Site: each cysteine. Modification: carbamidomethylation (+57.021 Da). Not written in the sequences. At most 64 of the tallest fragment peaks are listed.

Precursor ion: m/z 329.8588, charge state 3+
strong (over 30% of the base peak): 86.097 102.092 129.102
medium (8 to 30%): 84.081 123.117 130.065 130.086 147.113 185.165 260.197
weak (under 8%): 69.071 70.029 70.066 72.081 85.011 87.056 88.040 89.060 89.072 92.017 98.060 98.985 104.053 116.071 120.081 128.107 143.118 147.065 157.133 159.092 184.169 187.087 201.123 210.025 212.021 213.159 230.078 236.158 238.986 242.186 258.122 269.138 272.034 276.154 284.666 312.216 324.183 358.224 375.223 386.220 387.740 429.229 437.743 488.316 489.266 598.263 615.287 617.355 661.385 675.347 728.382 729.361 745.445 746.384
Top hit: LKAWNDIK
Confidence: 99%
Alternatives: n/a
Cleavages seen: 7 of 7
Protein: Large ribosomal subunit protein uL4 (RPL4, P36578)
Position in protein: 174-181
Taxon: Homo sapiens
Neutral mass: 986.555 Da
Order not shown by the fragments: none
Ions assigned: 147.113 (y1 +K); 260.197 (y2 +I); 375.223 (y3 +D); 489.266 (y4 +N); 675.347 (y5 +W); 746.384 (y6 +A); 437.743 (y7(2+) +K); 242.186 (b2 +LK); 129.102 (y1-18); 130.086 (y1-17); 729.361 (y6-17); 429.229 (y7-17(2+)); 324.183 (parent-17(3+)); 230.078 (int(ND)); 258.122 (int(AW)); 386.220 (int(KAW)); 84.081 (Imm-K-17); 86.097 (Imm-L/I); 87.056 (Imm-N); 88.040 (Imm-D); 159.092 (Imm-W)

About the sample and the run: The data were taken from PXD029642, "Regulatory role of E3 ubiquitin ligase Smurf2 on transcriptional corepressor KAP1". Organism: Homo sapiens. Experimental condition: strain: HEK293T; material: cells; genotype: FLAG-KAP1 overexpression. The protein sample was treated with trypsin for digestion. Which instrument and fragmentation? Q Exactive and HCD.